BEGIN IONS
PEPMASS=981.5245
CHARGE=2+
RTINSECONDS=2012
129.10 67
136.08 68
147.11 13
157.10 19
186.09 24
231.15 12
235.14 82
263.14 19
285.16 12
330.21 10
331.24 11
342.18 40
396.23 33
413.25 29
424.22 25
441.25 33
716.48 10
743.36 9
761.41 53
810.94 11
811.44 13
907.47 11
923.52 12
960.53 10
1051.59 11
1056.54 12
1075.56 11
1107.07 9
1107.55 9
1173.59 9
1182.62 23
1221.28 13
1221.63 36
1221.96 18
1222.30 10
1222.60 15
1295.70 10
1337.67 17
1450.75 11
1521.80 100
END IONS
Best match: GVGQVPEIMQFTEKTGLK
P(correct): 90%
Modifications: none | Chemical formula: C87H144N22O27S | Theoretical neutral mass: 1961.0292 Da | Precursor error: +2.7 ppm | Matched intensity: 53% | Cleavages seen: 8 of 17 | Source protein: 2,3-bisphosphoglycerate-independent phosphoglycerate mutase (apgM, Q6LXB3) | Order not shown by the fragments: G1-V2, G3-Q4, P6-E7, F11-L17
Fragment assignments: a2 = 129.10, y1 = 147.11, b2 = 157.10, int GQ = 186.09, int VGQ = 285.16, b4 = 342.18, a5 = 413.25, b5-NH3 = 424.22, b5 = 441.25, y13++ = 761.41, y14++ = 810.94, y14++ 13C = 811.44, y8 = 923.52, y9 = 1051.59, y10 = 1182.62, y11 = 1295.70, y13 = 1521.80

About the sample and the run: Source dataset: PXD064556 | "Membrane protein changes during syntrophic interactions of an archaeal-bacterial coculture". The study covers Nitratidesulfovibrio vulgaris str. Hildenborough and Methanococcus maripaludis S2. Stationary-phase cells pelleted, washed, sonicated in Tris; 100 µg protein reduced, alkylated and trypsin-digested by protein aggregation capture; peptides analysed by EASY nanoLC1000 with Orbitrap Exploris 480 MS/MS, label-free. Sample details: treatment: monoculture; material: whole cells; medium: CCMA medium, anaerobic, 37 °C; time: stationary phase. Digestion: trypsin. Instrument = Orbitrap Exploris 480; fragmentation = HCD.